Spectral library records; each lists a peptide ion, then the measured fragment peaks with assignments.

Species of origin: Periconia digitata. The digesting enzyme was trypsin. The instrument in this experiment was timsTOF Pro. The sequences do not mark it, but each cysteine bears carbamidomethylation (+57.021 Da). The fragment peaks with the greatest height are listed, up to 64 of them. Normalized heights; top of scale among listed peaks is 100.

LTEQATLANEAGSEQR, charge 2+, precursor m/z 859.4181
mass: 472.238; I: 3; id: b4
mass: 519.253; I: 1; id: y4
mass: 543.274; I: 2; id: b5
mass: 576.272; I: 5; id: y5
mass: 626.306; I: 5; id: b6-H2O
mass: 644.322; I: 5; id: b6
mass: 647.307; I: 8; id: y6
mass: 658.820; I: 1
mass: 694.344; I: 1
mass: 739.394; I: 5; id: b7-H2O
mass: 743.349; I: 2; id: y14-H2O++
mass: 757.409; I: 5; id: b7
mass: 759.410; I: 1
mass: 776.348; I: 3; id: y7
mass: 810.434; I: 3; id: b8-H2O
mass: 828.434; I: 3; id: b8
mass: 890.391; I: 10; id: y8
mass: 942.486; I: 1; id: b9
mass: 961.426; I: 15; id: y9
mass: 1072.533; I: 2
mass: 1074.514; I: 5; id: y10
mass: 1142.564; I: 2; id: b11
mass: 1175.555; I: 7; id: y11
mass: 1246.600; I: 5; id: y12
mass: 1315.630; I: 6
mass: 1358.630; I: 1
mass: 1374.641; I: 3; id: y13
mass: 1503.679; I: 2; id: y14
mass: 1656.879; I: 1
mass: 1682.794; I: 1
mass: 1699.804; I: 21
mass: 1717.825; I: 100; id: parent
Confidence in the match: confident, 99%